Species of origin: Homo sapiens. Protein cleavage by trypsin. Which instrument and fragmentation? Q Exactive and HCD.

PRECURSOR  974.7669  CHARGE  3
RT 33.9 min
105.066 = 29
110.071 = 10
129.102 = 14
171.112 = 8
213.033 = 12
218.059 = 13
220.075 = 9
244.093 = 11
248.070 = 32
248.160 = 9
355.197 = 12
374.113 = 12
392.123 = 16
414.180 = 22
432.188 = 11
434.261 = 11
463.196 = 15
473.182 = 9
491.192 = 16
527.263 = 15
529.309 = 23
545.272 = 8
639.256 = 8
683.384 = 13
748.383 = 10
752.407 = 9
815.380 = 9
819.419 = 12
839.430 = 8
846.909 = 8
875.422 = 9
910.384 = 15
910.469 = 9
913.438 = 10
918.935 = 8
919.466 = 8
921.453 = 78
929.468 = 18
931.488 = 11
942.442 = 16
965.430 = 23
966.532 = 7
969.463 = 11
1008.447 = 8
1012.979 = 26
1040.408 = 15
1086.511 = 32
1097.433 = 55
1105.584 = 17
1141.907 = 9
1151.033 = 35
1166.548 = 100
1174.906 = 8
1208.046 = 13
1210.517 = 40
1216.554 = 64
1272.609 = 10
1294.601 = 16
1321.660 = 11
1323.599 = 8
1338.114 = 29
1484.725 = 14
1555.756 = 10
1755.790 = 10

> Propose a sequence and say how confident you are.
SC(cam)SGVMEFSTSGHAYTDTGKASGNLETK - 99%

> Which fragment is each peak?
248.160: y2; 748.383: y7; 819.419: y8; 1105.584: y11; 1321.660: y13; 1484.725: y14; 1555.756: y15; 846.909: y16^2; 875.422: y17^2; 918.935: y18^2; 969.463: y19^2; 1012.979: y20^2; 1086.511: y21^2; 1151.033: y22^2; 1216.554: y23^2; 1294.601: y25^2; 1338.114: y26^2; 248.070: b2; 392.123: b4; 491.192: b5; 129.102: y1-H2O; 1208.046: y23-NH3^2; 374.113: b4-H2O; 473.182: b5-H2O; 220.075: a2; 463.196: a5; 110.071: H immonium

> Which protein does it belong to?
Isoform 2 of Non-selective voltage-gated ion channel VDAC3 (VDAC3, Q9Y277-2), residues 35 to 62.

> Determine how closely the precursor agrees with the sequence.
The theoretical value, m/z 974.7675, yields a relative error of -0.6 ppm.